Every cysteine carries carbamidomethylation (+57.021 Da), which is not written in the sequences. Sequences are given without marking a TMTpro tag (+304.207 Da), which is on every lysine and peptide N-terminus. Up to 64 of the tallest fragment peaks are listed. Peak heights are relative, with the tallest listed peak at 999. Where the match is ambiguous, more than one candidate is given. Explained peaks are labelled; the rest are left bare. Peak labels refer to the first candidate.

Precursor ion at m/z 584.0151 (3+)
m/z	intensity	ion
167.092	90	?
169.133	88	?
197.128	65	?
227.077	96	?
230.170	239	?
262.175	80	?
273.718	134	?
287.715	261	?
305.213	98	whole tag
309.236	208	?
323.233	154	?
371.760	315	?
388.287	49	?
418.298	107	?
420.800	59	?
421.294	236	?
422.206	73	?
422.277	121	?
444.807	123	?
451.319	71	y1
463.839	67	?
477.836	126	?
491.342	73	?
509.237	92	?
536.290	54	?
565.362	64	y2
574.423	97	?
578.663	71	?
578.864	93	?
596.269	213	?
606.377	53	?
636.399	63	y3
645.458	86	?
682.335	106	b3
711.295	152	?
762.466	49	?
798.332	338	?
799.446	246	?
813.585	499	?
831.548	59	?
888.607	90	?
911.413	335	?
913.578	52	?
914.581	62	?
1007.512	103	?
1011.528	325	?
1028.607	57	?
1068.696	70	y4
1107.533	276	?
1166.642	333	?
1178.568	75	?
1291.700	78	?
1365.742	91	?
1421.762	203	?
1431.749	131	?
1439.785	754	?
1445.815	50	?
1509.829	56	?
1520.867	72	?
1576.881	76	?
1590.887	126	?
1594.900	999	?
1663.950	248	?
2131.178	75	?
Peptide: FDDKANK
Reliability: 0.90
Modifications: only the fixed ones
Theoretical neutral mass: 1749.0243 Da
Cleavages seen: 4 of 6
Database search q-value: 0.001
Residues the ladder does not order: F1-D3

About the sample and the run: Digest: trypsin. Acquisition was done on Orbitrap Exploris 480. The peak lists were processed by MaxQuant, which moves fragments of known charge to their 1+ m/z.